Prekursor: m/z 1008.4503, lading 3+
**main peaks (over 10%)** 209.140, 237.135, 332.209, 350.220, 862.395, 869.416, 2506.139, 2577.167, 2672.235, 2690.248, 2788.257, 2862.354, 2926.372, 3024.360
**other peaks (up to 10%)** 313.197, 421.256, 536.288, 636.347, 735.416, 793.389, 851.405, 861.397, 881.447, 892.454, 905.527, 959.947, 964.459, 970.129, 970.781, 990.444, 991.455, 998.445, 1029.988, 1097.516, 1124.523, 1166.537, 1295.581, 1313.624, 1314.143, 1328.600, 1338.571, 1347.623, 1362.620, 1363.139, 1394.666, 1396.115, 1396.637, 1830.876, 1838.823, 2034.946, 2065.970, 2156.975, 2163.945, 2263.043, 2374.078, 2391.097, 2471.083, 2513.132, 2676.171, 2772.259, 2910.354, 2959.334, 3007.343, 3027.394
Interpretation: HVIADQEVM(ox)ETNRVES(ph)VEPSENEASK
Probability: 85%
Could also be: HVIADQEVM(ox)ET(ph)NRVESVEPSENEASK - 5%
Localization is not certain.
PTMs: oxidation on M9 and phosphorylation on S16
Molecular formula: C120H196N35O52PS
Calculated monoisotopic mass: 3022.3227 Da
From protein: Pinin (PNN, Q9H307)
Position in protein: 398-423
Protein's organism: Homo sapiens
Observed mass: 3022.329 Da
Identified fragments (best match): y8 (861.397), y9 (990.444), b2 (237.135), b3 (350.220), b4 (421.256), b5 (536.288), b7 (793.389), b8 (892.454), b22 2+ (1295.581), y25-H3PO4 2+ (1394.666), b3-H2O (332.209), a2 (209.140)

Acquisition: The sample analysed here came from Homo sapiens. Proteins were cut into peptides with trypsin. The experiment used Q Exactive HF-X as its mass spectrometer. Fragment m/z values are singly charged equivalents where a charge could be assigned, and as recorded otherwise.